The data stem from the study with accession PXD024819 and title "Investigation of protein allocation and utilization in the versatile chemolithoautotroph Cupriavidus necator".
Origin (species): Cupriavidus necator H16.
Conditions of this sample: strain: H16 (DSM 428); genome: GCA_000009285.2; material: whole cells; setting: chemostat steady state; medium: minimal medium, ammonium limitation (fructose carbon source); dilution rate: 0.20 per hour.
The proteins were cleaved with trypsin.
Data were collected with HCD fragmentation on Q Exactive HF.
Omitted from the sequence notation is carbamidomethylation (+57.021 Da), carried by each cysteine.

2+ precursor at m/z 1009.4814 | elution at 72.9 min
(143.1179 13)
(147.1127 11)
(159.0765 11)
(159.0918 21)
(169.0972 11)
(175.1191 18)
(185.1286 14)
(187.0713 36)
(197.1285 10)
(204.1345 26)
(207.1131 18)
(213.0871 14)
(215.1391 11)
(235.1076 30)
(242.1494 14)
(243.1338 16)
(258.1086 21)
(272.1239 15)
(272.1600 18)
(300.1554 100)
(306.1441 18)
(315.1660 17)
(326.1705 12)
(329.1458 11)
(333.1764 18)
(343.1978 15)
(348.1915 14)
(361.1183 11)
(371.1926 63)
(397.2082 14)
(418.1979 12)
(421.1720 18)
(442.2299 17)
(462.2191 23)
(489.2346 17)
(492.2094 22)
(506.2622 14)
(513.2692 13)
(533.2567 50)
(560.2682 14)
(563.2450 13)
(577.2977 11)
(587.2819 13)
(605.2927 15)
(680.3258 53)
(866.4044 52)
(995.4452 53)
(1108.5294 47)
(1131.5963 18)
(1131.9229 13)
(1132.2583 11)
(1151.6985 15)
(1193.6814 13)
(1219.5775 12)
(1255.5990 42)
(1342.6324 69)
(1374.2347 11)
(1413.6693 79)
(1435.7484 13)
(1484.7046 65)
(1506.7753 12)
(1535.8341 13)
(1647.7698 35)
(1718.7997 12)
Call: GEIAYAASFIEWFAEEGK
Match probability: 99%
Explained intensity: 71% | Bond coverage: 16 of 17 | Taxon: Cupriavidus necator | Precursor neutral mass: 2016.948 Da | Order not fixed by the main ion series: G1-E2
Ions assigned: 300.16 (b3); 1413.67 (y12); 1342.63 (y11); 1484.70 (y13); 371.19 (b4); 680.33 (y6); 995.45 (y8); 866.40 (y7); 533.26 (y5); 1108.53 (y9); 1255.60 (y10); 187.07 (b2); 1647.77 (y14); 235.11 (AY internal); 204.13 (y2); 462.22 (y4); 159.09 (imm. W); 333.18 (y3); 306.14 (AYA internal); 207.11 (AY-CO internal); 272.16 (a3); 315.17 (y3-H2O); 243.13 (EI internal); 605.29 (b6); 343.20 (a4); 185.13 (IA internal); 348.19 (IAY internal); 587.28 (b6-H2O); 1718.80 (y15); 147.11 (y1); 159.08 (a2); 215.14 (EI-CO internal); 577.30 (a6)